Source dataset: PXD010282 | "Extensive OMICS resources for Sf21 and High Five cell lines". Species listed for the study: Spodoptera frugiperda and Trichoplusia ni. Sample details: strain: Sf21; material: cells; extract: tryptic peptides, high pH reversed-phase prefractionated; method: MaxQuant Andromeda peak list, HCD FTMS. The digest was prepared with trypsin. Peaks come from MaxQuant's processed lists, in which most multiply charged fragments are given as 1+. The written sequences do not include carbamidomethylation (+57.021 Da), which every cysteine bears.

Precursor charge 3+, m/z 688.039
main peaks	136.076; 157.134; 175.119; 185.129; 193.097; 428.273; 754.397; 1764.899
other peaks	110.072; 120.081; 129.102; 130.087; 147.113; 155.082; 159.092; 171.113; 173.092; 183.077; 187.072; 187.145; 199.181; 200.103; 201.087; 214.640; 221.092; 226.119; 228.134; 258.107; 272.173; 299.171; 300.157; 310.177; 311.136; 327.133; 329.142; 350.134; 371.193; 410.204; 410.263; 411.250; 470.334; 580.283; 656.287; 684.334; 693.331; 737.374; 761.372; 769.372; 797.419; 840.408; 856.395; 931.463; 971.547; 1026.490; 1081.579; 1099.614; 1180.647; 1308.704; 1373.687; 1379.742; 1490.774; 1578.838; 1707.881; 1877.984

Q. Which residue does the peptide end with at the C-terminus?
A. Arginine, R.

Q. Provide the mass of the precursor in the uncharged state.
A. 2061.095 Da; that is (m/z − 1.00728) times 3.

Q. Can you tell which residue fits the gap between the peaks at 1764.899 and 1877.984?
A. Gap 113.085: leucine or isoleucine (L/I), residue mass 113.084.

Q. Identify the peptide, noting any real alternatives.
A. ALLGEAQAGAVIVDPNDPRR
Probability: 0.99

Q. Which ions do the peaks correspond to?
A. 157.134 -> a2, 171.113 -> int LG, 173.092 -> int EA-CO, 175.119 -> y1, 183.077 -> int EA-H2O, 185.129 -> b2, 187.072 -> int GE, 200.103 -> int AQ, 201.087 -> int EA, 214.640 -> y3^2, 228.134 -> int GAV, 258.107 -> int GEA, 299.171 -> int AGAV, 300.157 -> int LGE, 327.133 -> int DPN, 371.193 -> int LGEA, 410.263 -> y3-H2O, 411.250 -> y3-NH3, 428.273 -> y3, 580.283 -> int PNDPR, 1081.579 -> y9, 1180.647 -> y10, 1379.742 -> y13, 1490.774 -> y14-NH3, 1578.838 -> y15, 1707.881 -> y16, 1764.899 -> y17, 1877.984 -> y18

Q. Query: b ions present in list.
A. b2.

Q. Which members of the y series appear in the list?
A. y1, y3, y9, y10, y13, y15, y16, y17 and y18.

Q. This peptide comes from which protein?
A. Rho GDP-dissociation inhibitor 3 (LOC118264084, A0A9R0EGF1, Spodoptera frugiperda), residues 50 to 69; it is shared, with other genes numbering 1.